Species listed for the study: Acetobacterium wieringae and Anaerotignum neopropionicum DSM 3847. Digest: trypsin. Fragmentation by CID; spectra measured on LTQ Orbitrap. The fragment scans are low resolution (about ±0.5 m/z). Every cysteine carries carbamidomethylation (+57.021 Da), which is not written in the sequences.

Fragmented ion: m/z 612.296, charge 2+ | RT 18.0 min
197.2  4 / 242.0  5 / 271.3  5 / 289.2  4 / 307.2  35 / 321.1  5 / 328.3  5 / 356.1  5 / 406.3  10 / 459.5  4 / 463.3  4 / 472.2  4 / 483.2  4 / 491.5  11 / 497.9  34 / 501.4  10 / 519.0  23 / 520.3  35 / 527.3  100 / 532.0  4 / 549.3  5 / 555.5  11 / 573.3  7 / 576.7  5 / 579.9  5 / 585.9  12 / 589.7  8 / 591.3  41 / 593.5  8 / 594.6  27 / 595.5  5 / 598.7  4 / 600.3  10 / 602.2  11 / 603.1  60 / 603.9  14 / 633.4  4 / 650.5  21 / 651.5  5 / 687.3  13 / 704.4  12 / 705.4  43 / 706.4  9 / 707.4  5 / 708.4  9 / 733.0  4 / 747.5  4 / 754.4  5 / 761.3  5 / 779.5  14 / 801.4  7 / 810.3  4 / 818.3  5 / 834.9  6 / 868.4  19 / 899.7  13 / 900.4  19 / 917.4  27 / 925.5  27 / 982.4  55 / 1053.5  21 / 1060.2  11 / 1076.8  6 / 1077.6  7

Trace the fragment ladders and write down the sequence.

The precursor has m/z 612.296 and charge 2+, which gives a neutral mass of 1222.577 Da.

Take water plus a proton (19.018) as the start and read the y series from the C-terminus:
y2 307.2: +288.2 = a gap that may be C(+57.02) + K/Q (this step gives no order)
y3 406.3: +99.1 = V
y4 520.3: +114.0 = N
y5 591.3: +71.0 = A
y6 705.4: +114.1 = N
y7 868.4: +163.0 = Y
y8 925.5: +57.1 = G
y9 982.4: +56.9 = G
y10 1053.5: +71.1 = A
Difference between MH+ and the last y ion: 170.1 = a gap that may be A + V, or G + L/I (this step gives no order)

b ions: N-terminus first, starting mass one proton (1.007):
b 356.1: +355.1 = a gap of unknown composition
b 633.4: +277.3 = a gap that may be N + Y (this step gives no order)
b 704.4: +71.0 = A
b 818.3: +113.9 = N
b 917.4: +99.1 = V
b 1077.6: +160.2 = C(+57.02)
Gap between the last b ion and the whole peptide (MH+, less water): 128.0 = K/Q

These singly charged ions give only part of the sequence: <gap 170.1>AGGYNANVC(K/Q).

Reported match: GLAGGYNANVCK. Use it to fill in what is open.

GL weighs 170.106, for the gap of 170.1.
Its calculated mass is 1222.576 Da, and the precursor gives 1222.577.

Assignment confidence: 0.99
Peak labels:
a4: 271.3
y2-H2O: 289.2
y2: 307.2
a5: 328.3
b5: 356.1
y3: 406.3
y8 2+: 463.3
y4: 520.3
y10 2+: 527.3
y5-H2O: 573.3
y5: 591.3
parent-H2O 2+: 603.1
b7: 633.4
b8-NH3 or y6-H2O: 687.3
b8: 704.4
y6: 705.4
y6 isotope: 706.4
b9-NH3: 801.4
b9: 818.3
y7: 868.4
b10-NH3: 900.4
b10: 917.4
y8: 925.5
y9: 982.4
y10: 1053.5
b11: 1077.6